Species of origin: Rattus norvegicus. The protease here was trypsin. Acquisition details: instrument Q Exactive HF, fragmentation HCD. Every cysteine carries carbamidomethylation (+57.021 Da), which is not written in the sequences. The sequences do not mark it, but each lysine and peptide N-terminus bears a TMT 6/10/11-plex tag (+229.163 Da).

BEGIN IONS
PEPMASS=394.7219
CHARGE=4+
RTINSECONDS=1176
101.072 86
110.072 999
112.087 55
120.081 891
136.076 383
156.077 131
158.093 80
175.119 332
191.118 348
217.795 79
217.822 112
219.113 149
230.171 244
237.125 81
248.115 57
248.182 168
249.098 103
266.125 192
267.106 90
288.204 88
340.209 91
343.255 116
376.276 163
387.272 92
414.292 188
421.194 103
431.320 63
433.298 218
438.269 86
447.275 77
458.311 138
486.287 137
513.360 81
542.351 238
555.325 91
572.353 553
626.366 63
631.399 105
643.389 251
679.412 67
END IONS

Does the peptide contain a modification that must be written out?
No reportable modification.

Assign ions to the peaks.
156.077: y1 +H | 421.194: y3 +HQ | 343.255: b1 +L | 414.292: b2 +A | 542.351: b3 +Q | 679.412: b4 +H | 340.209: b4 2+ | 447.275: b6 2+ +IT | 266.125: y2-H2O | 438.269: b6-H2O 2+ | 101.072: imm(Q) | 110.072: imm(H) | 136.076: imm(Y) | 230.171: cleaved tag

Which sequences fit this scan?
1) LAQHITYVHQH	confident, 99%

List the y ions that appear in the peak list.
y1 and y3.

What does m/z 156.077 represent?
The peak at m/z 156.077 is y1: the last residue (H), charge 1+.